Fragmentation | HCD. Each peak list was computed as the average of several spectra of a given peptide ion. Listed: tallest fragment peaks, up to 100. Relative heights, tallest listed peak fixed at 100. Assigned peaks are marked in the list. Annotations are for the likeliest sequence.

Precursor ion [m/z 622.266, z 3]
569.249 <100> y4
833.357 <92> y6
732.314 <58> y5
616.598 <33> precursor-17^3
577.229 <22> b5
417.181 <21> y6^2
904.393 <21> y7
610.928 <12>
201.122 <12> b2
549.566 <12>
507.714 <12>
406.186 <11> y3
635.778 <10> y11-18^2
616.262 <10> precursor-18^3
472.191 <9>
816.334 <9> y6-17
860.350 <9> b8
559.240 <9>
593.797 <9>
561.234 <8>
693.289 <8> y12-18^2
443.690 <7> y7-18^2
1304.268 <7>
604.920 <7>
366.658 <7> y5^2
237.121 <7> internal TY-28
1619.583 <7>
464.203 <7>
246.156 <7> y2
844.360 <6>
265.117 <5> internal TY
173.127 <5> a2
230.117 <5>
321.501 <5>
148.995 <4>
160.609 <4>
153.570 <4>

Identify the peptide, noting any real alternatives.
VTNM(ox)DPADTATYYC(cam)AR
Est. probability: 95%

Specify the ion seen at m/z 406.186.
Identity of m/z 406.186: y3 - the last 3 residues (CAR), charge 1+.

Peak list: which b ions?
b2, b5 and b8.

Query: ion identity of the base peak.
m/z 569.249, ion y4, the last 4 residues (YCAR), charge 1+.

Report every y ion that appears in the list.
y2, y3, y4, y5, y6 and y7.